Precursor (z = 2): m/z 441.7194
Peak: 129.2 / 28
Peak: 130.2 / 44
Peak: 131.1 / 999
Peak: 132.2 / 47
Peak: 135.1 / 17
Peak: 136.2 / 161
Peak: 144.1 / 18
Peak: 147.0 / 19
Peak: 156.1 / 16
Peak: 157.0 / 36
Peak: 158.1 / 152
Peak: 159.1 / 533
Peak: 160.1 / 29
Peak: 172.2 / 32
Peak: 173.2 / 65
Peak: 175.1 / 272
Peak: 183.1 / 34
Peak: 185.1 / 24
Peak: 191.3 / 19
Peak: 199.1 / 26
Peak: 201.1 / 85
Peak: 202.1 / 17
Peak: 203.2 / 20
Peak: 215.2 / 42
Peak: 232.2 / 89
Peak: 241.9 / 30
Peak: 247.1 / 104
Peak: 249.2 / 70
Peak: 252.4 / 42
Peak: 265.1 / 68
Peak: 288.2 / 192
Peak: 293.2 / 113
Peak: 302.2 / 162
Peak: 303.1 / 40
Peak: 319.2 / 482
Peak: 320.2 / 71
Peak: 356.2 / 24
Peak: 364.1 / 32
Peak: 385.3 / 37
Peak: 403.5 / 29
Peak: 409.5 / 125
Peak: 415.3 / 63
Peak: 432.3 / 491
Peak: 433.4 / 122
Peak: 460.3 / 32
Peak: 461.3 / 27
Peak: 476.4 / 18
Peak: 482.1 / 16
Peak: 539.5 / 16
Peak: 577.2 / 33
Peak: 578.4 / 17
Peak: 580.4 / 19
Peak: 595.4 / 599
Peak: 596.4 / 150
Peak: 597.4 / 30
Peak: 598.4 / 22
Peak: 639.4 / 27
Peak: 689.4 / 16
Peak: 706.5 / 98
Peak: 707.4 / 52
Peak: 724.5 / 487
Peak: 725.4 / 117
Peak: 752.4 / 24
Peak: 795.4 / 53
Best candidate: SAEYLSGR (prob. 0.99)
Precursor error: -0.1 ppm
Backbone bonds with an ion: 7 of 7
Identified fragments: 175.1 y1 | 232.2 y2 | 319.2 y3 | 432.3 y4 | 595.4 y5 | 724.5 y6 | 795.4 y7 | 159.1 b2 | 288.2 b3 | 158.1 y1-NH3 | 215.2 y2-NH3 | 302.2 y3-NH3 | 415.3 y4-NH3 | 131.1 a2 | 136.2 Y immonium | 433.4 y4 M+1 | 596.4 y5 M+1 | 725.4 y6 M+1

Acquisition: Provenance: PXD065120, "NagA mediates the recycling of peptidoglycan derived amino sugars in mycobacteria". Sample origin: Mycolicibacterium smegmatis. The sample: material: whole cells; medium: Middlebrook 7H9; time: mid-exponential phase (OD600 0.8); genotype: wild type. The proteins had been digested by trypsin. Mass spectrometer: Orbitrap Fusion. Fragment m/z values are accurate only to about 0.5.